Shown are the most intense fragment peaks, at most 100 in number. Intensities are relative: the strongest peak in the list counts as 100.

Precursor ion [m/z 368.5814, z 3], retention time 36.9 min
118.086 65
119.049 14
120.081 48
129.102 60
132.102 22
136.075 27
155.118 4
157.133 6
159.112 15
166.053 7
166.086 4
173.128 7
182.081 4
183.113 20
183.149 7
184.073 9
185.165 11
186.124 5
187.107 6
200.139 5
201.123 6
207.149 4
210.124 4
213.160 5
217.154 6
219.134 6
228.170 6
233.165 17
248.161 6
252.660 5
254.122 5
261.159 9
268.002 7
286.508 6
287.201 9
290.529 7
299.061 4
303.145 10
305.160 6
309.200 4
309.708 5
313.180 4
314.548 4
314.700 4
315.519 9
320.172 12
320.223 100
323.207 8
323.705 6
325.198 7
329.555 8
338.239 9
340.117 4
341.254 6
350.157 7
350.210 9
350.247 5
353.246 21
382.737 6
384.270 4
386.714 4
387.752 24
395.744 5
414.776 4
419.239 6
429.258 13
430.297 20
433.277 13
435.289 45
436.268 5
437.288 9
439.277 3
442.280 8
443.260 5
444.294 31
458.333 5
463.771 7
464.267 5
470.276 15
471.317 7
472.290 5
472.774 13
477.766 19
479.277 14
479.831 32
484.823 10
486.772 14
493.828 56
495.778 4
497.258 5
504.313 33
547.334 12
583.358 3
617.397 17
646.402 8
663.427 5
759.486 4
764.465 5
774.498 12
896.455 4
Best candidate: YRVKVKLVV, probability 99%
PTMs: none
Elemental formula: C53H94N14O11
Error: -0.3 ppm
Bond coverage: 7 of 8
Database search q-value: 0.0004
Protein match: Beta-arrestin-2 (ARRB2, P32121)
Organism: Homo sapiens
Neutral mass: 1102.722 Da
Residues whose order the peaks leave open: Y1-R2
Peak assignments:
118.086 → y1
493.828 → b8 2+
435.289 → b7-H2O 2+
444.294 → b7 2+
136.075 → immonium Y
387.752 → b6 2+
320.172 → b2
774.498 → b6
547.334 → b4
484.823 → b8-H2O 2+
303.145 → b2-NH3
646.402 → b5
217.154 → y2
419.239 → b3
323.705 → b5 2+
341.254 → VKL internal
458.333 → y4
384.270 → y7-NH3 2+
210.124 → b3 2+
314.700 → b5-H2O 2+
Likely also present: QVLFLAGKTK (3+, m/z 368.90): y2 248.161, y4 433.277, y5 504.313, y6 617.397, y7 764.465

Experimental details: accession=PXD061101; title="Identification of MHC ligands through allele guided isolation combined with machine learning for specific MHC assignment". Origin (species): Homo sapiens. Conditions of this sample: strain: LP-1; material: cell line MHC class I immunopeptides; extract: sequential acetonitrile elution (mix). No protease digestion was performed before the peptides were measured. Instrument and fragmentation method: Q Exactive, HCD.